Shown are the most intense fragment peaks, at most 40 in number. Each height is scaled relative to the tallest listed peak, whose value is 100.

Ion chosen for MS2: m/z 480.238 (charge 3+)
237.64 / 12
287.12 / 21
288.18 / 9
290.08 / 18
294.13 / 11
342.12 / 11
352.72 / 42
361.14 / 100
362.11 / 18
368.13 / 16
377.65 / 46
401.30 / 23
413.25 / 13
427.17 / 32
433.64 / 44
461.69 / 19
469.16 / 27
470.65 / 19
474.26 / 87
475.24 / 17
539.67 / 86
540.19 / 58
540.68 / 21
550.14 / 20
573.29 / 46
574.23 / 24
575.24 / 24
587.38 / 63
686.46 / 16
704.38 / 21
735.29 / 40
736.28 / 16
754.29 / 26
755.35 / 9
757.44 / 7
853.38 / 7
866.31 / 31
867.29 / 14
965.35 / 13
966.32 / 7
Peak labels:
- y2, 290.08
- y3, 361.14
- y4, 474.26
- y4²⁺, 237.64
- y5, 573.29
- y5²⁺, 287.12
- y6, 704.38
- y6²⁺, 352.72
- b7, 735.29
- b7²⁺, 368.13
- b8, 866.31
- b8²⁺, 433.64
- b9, 965.35
- b10²⁺, 539.67
- y3 iso1, 362.11
- y4 iso1, 475.24
- b7 iso1, 736.28
- b8 iso1, 867.29
- b9 iso1, 966.32
Peptide call: GKDDYGVMVLADR
Certainty: 90%
Formula: C61H99N17O21S | Calculated monoisotopic mass: 1437.6922 Da | Intensity explained: 57% | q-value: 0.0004 | Organism: Saccharomyces cerevisiae | Measured neutral mass: 1437.692 Da | Order not fixed by the main ion series: G1-V7, D12-R13

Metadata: Sample source (organism): Saccharomyces cerevisiae. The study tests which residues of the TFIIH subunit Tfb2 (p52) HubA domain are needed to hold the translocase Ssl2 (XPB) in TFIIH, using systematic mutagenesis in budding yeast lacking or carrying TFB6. Protease used: trypsin. MS/MS acquired on Orbitrap Eclipse. MS2 resolution: low (0.5 m/z tolerance).